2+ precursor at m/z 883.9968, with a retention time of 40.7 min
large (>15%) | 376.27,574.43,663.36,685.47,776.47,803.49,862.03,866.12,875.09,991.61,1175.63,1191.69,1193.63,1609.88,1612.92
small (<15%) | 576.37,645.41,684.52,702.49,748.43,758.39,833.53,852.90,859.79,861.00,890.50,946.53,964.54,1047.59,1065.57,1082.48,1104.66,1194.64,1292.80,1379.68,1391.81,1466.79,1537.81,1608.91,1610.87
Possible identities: {"(+229.16)-ASSTSLTSTQPTK(+229.16)": "99%"}
Modifications: a TMT 6/10/11-plex tag on the N-terminus and a TMT 6/10/11-plex tag on K13; Matched intensity: 77%; Bond coverage: 11 of 12; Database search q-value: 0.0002; From protein: Nuclear pore complex protein Nup214 (NUP214, P35658); Position in protein: 1352-1364
Marked peaks: y1 at 376.27 | y3 at 574.43 | b4 at 576.37 | b5-H2O at 645.41 | b5 at 663.36 | y4-H2O at 684.52 | y4-NH3 at 685.47 | y4 at 702.49 | a6 at 748.43 | b6-H2O at 758.39 | b6 at 776.47 | y5 at 803.49 | prec-H2O++ at 875.09 | y6 at 890.50 | b8-H2O at 946.53 | b8 at 964.54 | y7 at 991.61 | b9-H2O at 1047.59 | b9 at 1065.57 | y8 at 1104.66 | b10-H2O at 1175.63 | y9 at 1191.69 | b10 at 1193.63 | b10 isotope at 1194.64 | y10 at 1292.80 | y11 at 1379.68 | b12 at 1391.81 | y12 at 1466.79

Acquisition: Organism: Homo sapiens. The sample: fraction: 2. Protein cleavage by trypsin. Peptides were fragmented with CID and the spectra were recorded on Orbitrap Fusion Lumos. MS2 resolution: low (0.5 m/z tolerance).